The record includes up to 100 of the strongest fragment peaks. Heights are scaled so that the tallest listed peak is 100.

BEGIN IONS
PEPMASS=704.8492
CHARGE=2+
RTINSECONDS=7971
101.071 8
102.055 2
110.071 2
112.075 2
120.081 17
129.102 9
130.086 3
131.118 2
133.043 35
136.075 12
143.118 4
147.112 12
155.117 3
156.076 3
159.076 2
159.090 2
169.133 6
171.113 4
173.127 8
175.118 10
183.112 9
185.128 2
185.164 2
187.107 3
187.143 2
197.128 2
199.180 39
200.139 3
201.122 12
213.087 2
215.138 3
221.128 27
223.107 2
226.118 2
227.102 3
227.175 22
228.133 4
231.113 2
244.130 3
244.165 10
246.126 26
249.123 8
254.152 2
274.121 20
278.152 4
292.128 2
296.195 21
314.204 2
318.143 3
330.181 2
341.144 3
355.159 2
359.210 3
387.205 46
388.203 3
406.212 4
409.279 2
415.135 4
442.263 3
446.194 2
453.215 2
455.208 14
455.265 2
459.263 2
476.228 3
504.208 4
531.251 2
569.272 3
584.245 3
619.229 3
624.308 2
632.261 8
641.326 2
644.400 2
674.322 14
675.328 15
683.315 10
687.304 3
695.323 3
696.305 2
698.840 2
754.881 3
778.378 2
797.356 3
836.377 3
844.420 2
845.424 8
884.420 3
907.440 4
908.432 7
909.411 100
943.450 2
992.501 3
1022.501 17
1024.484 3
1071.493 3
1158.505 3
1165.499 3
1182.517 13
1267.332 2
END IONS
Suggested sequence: LLC[+57.0215]LPENYQMK
Match probability: 99%
Elemental formula: C62H101N15O18S2 | Explained intensity: 56% | Bond coverage: 8 of 10 | Observed mass: 1407.684 Da
Assignments:
y7 909.411
b3 387.205
a2 199.180
C(cam) immonium 133.043
int(LC[+57.0215]-CO) 246.126
b2 227.175
int(LC[+57.0215]) 274.121
y8 1022.501
y7 2+ 455.208
y9 1182.517
y1 147.112
Y immonium 136.075
y5 683.315
y1-H2O 129.102
Q immonium 101.071
int(PENYQ) 632.261
int(PENY) 504.208
y3 406.212
y2 278.152
y4 569.272
y1-NH3 130.086
int(PE) 227.102
int(PEN) 341.144
a3 359.210
y9-NH3 1165.499
int(YQ) 292.128
E immonium 102.055

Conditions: In terms of species, the sample is from Homo sapiens. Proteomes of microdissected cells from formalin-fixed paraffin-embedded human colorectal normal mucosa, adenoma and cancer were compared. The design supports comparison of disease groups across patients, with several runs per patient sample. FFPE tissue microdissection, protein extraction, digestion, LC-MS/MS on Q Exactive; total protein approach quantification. Experimental condition: material: colorectal tissue, microdissected cells (FFPE); clinical group: normal mucosa. Fragmentation = HCD.